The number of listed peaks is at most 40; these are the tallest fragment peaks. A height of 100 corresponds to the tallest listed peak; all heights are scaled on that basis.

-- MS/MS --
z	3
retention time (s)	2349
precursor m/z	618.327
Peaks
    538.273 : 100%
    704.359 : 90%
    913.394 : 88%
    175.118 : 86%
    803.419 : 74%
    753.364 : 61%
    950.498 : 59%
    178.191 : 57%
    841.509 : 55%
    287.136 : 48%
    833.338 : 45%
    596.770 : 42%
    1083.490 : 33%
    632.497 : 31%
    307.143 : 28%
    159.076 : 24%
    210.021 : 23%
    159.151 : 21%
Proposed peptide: KTTGLVGLAVC[Carbamidomethyl]NTPHER, probability 0.90
Calculated mass: 1851.9625 Da | Intensity explained: 59% | Cleavages seen: 6 of 16 | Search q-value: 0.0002 | Organism: Homo sapiens | Measured neutral mass: 1851.959 Da | Order not shown by the fragments: K1-L8, N12-T13, P14-E16
Labelled peaks: 159.076 int TG | 175.118 y1 | 287.136 y2-NH3 | 538.273 y4 | 753.364 y6 | 803.419 y15-H2O++ | 841.509 b9 | 913.394 y7 | 1083.490 y9

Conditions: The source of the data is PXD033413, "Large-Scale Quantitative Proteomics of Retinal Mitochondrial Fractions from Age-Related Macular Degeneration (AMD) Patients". Species of origin: Homo sapiens. Sample conditions: material: retinal pigment epithelium, organelle-enriched fraction; clinical group: no AMD (Minnesota Grading System stage 1). Digestion was done with trypsin. Spectra were acquired on Orbitrap Fusion Lumos.